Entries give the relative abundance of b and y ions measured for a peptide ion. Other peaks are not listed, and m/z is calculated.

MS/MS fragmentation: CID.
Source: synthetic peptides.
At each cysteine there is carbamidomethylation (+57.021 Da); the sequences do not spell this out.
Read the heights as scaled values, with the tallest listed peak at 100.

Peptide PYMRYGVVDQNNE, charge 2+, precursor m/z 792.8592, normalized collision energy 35
261.123 4 b2
376.146 5 y3
384.679 5 b6^2+
434.213 14 b7^2+
504.205 21 y4
541.260 4 b9^2+
548.265 23 b4
597.281 2 y10^2+
605.290 7 b10^2+
619.232 21 y5
662.801 20 y11^2+
711.328 39 b5
718.300 20 y6
719.333 46 b12^2+
744.333 23 y12^2+
768.350 11 b6
817.369 2 y7
867.418 39 b7
874.390 7 y8
966.487 100 b8
1037.453 9 y9
1081.514 61 b9
1193.555 9 y10
1209.572 25 b10
1323.615 11 b11
1324.595 16 y11

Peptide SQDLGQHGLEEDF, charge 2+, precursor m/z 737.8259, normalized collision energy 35
216.098 3 b2
281.113 8 y2
331.125 8 b3
410.156 4 y3
423.685 1 y7^2+
444.209 6 b4
468.730 2 b9^2+
487.714 1 y8^2+
501.230 1 b5
516.225 1 y9^2+
533.252 10 b10^2+
539.198 5 y4
597.773 19 b11^2+
629.289 6 b6
630.281 4 y11^2+
652.282 2 y5
655.286 100 b12^2+
694.310 4 y12^2+
709.304 12 y6
766.348 3 b7
823.369 3 b8
846.363 4 y7
936.453 24 b9
974.421 5 y8
1031.443 18 y9
1065.496 21 b10
1144.527 6 y10
1194.539 16 b11
1259.554 11 y11
1309.566 2 b12

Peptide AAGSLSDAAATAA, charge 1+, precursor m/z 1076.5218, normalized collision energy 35
602.278 6 b7
673.315 10 b8
744.352 40 b9
815.389 37 b10
916.437 44 b11
934.448 6 y11
987.474 100 b12

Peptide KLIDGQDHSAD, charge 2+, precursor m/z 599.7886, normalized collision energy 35
242.186 6 b2
292.114 6 y3
355.270 12 b3
429.173 13 y4
454.235 39 b8^2+
470.297 61 b4
479.199 2 y9^2+
497.751 100 b9^2+
527.319 2 b5
533.270 96 b10^2+
535.741 9 y10^2+
544.200 15 y5
655.377 8 b6
672.258 4 y6
729.280 82 y7
770.404 27 b7
844.307 32 y8
907.463 30 b8
957.391 43 y9
994.495 2 b9
1070.475 49 y10